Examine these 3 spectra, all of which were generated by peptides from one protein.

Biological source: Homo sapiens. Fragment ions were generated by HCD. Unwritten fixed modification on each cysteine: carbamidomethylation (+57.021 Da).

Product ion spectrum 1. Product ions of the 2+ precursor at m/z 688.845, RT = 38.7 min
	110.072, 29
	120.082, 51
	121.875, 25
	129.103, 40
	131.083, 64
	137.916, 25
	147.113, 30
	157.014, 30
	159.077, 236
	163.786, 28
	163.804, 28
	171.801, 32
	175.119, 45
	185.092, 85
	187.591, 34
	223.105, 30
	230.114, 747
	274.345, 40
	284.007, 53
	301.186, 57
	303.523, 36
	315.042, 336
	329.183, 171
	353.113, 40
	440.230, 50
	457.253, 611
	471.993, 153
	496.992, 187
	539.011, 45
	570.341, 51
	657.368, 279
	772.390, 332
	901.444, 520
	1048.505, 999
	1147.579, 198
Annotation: 175.119: y(1)+ | 457.253: y(4)+ | 570.341: y(5)+ | 657.368: y(6)+ | 772.390: y(7)+ | 901.444: y(8)+ | 1048.505: y(9)+ | 1147.579: y(10)+ | 159.077: b(2)+ | 230.114: b(3)+ | 329.183: b(4)+ | 440.230: y(4)-NH3+ | 131.083: a(2)+ | 301.186: a(4)+ | 120.082: imm. F
Likeliest peptide: SAAVFEDSLPGQR
Reliability: 0.99

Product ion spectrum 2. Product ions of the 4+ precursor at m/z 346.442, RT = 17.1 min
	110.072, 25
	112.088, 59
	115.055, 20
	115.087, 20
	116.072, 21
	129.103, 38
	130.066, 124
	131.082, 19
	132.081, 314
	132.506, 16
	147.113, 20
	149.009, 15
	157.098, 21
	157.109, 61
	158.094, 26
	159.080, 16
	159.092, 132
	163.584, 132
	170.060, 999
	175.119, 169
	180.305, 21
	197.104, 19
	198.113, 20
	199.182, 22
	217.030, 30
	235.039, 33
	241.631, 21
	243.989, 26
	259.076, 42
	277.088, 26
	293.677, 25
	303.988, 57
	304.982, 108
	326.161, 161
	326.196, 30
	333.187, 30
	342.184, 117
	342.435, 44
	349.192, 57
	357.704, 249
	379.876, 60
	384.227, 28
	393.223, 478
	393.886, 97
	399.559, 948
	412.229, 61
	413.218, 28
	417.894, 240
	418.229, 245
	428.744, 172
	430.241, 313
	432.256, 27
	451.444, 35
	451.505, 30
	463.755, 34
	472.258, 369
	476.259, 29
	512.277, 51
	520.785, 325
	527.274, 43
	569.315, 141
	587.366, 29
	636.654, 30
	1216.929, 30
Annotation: 175.119: y(1)+ | 333.187: y(3)+ | 430.241: y(4)+ | 293.677: y(5)++ | 357.704: y(6)++ | 393.223: y(7)++ | 428.744: y(8)++ | 472.258: y(9)++ | 520.785: y(10)++ | 399.559: y(11)+++ | 527.274: b(4)+ | 157.109: y(1)-H2O+ | 158.094: y(1)-NH3+ | 412.229: y(4)-H2O+ | 413.218: y(4)-NH3+ | 569.315: y(5)-NH3+ | 349.192: y(6)-NH3++ | 512.277: y(10)-NH3++ | 326.161: b(2)-NH3+ | 163.584: b(2)-NH3++ | 342.184: precursor-NH3++++ | 112.088: imm. R-NH3 | 159.092: imm. W | 342.435: precursor-NH3++++ iso1
Likeliest peptide: WRPSAAQRPSAR
Reliability: 0.99

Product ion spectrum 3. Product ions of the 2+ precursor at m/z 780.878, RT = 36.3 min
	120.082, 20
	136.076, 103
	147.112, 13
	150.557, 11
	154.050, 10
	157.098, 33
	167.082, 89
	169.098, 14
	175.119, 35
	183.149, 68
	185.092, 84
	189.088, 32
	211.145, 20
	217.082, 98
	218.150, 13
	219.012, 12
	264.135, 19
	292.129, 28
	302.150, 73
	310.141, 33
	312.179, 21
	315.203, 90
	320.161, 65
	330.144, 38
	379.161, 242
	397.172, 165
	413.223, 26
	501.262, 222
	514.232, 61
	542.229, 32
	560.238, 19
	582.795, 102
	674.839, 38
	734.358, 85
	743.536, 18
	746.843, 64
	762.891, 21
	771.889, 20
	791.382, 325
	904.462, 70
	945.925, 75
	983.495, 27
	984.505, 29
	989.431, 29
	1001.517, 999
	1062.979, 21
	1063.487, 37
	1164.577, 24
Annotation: 175.119: y(1)+ | 312.179: y(2)+ | 413.223: y(3)+ | 734.358: y(6)+ | 791.382: y(7)+ | 904.462: y(8)+ | 1001.517: y(9)+ | 501.262: y(9)++ | 1164.577: y(10)+ | 582.795: y(10)++ | 674.839: y(12)++ | 310.141: b(3)+ | 397.172: b(4)+ | 560.238: b(5)+ | 983.495: y(9)-H2O+ | 292.129: b(3)-H2O+ | 379.161: b(4)-H2O+ | 542.229: b(5)-H2O+ | 185.092: a(2)+ | 183.149: internal PL-CO | 211.145: internal PL | 136.076: imm. Y | 984.505: y(9)-H2O+ iso1
Likeliest peptide: [-17.0265]-QTPSYPLGGTYTHR
Reliability: 0.99

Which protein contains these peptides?
Proto-oncogene serine/threonine-protein kinase mos (MOS, P00540).

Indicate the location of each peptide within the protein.
QTPSYPLGGTYTHR (233-246), SAAVFEDSLPGQR (300-312), WRPSAAQRPSAR (321-332).

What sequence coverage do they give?
Sequence coverage is 11% (39 of 346 residues).